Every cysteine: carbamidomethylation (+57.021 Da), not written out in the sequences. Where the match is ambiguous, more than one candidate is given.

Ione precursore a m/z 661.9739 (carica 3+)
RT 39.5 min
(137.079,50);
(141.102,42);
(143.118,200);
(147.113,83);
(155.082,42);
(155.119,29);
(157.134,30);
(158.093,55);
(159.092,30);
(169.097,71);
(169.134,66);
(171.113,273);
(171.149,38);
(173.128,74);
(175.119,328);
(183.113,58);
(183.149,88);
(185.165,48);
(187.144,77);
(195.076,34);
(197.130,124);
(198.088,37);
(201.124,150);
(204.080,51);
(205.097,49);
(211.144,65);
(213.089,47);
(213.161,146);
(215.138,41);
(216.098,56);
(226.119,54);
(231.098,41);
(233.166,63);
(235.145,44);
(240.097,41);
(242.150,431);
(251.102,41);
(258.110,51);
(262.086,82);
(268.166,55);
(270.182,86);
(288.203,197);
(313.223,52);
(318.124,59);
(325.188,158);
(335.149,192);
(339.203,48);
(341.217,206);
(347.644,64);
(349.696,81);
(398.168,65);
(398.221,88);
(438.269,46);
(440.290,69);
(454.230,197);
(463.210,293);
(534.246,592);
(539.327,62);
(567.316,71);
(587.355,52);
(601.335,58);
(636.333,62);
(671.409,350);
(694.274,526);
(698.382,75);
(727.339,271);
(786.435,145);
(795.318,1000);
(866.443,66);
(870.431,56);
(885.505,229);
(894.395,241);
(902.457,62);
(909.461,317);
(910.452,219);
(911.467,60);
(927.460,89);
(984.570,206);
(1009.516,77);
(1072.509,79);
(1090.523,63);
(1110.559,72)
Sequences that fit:
1) LPVQECLSYVTCAQCR [near certain, 99%]
Elemental formula: C82H134N24O27S3 | Theoretical neutral mass: 1982.9012 Da | Mass error: -0.7 ppm | Explained intensity: 53% | Bonds covered: 12 of 15 | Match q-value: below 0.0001 | Measured neutral mass: 1982.900 Da
Fragment ions: y1-NH3 (158.093) | internal-PV-CO (169.134) | internal-LS-CO (173.128) | y1 (175.119) | internal-LS-H2O (183.113) | a2 (183.149) | internal-PV (197.130) | internal-LS (201.124) | b2 (211.144) | internal-QE-H2O (240.097) | internal-SY (251.102) | internal-QE (258.110) | internal-TC (262.086) | y2-NH3 (318.124) | internal-PVQ (325.188) | y2 (335.149) | y5++ (347.644) | y6++ (398.168) | b4 (438.269) | internal-PVQE (454.230) | y3 (463.210) | y4 (534.246) | b5 (567.316) | y5 (694.274) | b6 (727.339) | y6 (795.318) | y7 (894.395) | b8-H2O (909.461) | b8 (927.460) | b9-H2O (1072.509) | b9 (1090.523)

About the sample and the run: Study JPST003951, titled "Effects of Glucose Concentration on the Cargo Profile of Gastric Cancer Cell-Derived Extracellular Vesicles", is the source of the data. Sample from Mus musculus. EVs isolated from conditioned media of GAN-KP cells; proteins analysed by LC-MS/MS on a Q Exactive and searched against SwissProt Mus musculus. Recorded for this sample: strain: GAN-KP gastric cancer cells; material: extracellular vesicles from conditioned medium. The enzyme used for digestion was trypsin. Spectra were acquired on Q Exactive.